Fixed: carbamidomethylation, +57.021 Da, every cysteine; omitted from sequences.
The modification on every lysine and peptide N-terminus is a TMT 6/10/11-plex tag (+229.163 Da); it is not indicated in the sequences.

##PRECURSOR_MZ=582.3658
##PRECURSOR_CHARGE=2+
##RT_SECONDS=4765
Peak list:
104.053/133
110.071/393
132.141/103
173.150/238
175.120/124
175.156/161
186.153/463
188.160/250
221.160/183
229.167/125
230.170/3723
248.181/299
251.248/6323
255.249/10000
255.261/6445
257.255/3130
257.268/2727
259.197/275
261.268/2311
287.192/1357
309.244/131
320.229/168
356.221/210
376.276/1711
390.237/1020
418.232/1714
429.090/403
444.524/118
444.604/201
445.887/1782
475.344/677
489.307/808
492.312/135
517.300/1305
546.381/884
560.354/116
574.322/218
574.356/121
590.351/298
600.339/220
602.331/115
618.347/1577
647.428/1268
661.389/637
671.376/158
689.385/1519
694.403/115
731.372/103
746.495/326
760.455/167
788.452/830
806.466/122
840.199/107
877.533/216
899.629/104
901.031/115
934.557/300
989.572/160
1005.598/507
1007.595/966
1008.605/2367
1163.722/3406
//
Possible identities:
- GMVTAVK, confident, 99%
Modifications: only the fixed ones
Molecular formula: C46[13C]8H96N10[15N]2O13S
Monoisotopic mass: 1162.7150 Da
Precursor mass error: +1.8 ppm
Explained intensity: 37%
Cleavages seen: 6 of 6
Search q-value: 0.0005
Source protein: Cathepsin K (A0A3Q2DBK8)
Protein positions: 129-135
Species: Cyprinodon variegatus
Interpreted peaks: 104.05 -> imm. M, 230.17 -> tag ion, 259.20 -> a1, 287.19 -> b1, 376.28 -> y1, 390.24 -> a2, 418.23 -> b2, 475.34 -> y2, 489.31 -> a3, 517.30 -> b3, 546.38 -> y3, 590.35 -> a4, 600.34 -> b4-H2O, 618.35 -> b4, 647.43 -> y4, 661.39 -> a5, 671.38 -> b5-H2O, 689.39 -> b5, 746.50 -> y5, 760.46 -> a6, 788.45 -> b6, 877.53 -> y6, 1163.72 -> precursor

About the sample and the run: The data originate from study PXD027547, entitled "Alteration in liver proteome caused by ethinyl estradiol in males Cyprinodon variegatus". Source species: Cyprinodon variegatus. The sample: run type: fraction series; material: liver; sex: male; TMT mix: 5 ethinyl estradiol 100 ng/L pools and 5 solvent control (DMSO) pools; time: 7 days exposure. Protein cleavage by trypsin. Spectra were acquired on LTQ Orbitrap Elite.